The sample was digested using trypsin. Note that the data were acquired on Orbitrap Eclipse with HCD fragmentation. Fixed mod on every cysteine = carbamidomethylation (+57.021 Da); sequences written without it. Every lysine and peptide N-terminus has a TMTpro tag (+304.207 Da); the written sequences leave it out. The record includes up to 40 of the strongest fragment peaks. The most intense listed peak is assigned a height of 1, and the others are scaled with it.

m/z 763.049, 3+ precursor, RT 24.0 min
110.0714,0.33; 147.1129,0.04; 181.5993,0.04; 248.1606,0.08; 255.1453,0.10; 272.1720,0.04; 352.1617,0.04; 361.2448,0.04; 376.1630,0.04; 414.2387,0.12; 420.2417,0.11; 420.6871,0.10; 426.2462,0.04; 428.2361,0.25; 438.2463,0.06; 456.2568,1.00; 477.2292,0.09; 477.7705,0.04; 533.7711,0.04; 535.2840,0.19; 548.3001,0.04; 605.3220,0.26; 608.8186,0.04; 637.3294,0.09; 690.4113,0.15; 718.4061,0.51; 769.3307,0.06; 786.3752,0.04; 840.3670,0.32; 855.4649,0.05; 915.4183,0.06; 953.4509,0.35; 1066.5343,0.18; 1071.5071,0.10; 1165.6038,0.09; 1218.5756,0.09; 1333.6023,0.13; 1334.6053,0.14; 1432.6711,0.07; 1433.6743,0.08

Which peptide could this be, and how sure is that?
1) DQGLHVDFGVENTDPSPR [99%]

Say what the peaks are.
110.07	Imm-H
255.15	y2-17
272.17	y2
352.16	internal HVD
420.24	b1
428.24	b5(2+)
438.25	y4-18
456.26	y4
477.77	b6(2+)
535.28	b7(2+)
548.30	b2
605.32	b3
608.82	b8(2+)
637.33	b9(2+)
690.41	a4
718.41	b4
786.38	y7
855.46	b5
915.42	y8
1071.51	y10
1218.58	y11
1333.60	y12
1334.61	y12+i
1432.67	y13
1433.67	y13+i

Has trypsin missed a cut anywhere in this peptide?
It has none.

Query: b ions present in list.
b1, b2, b3, b4, b5, b6, b7, b8 and b9.

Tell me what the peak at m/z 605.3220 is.
What appears at m/z 605.3220 is b3, namely the first 3 residues (DQG), charge 1+.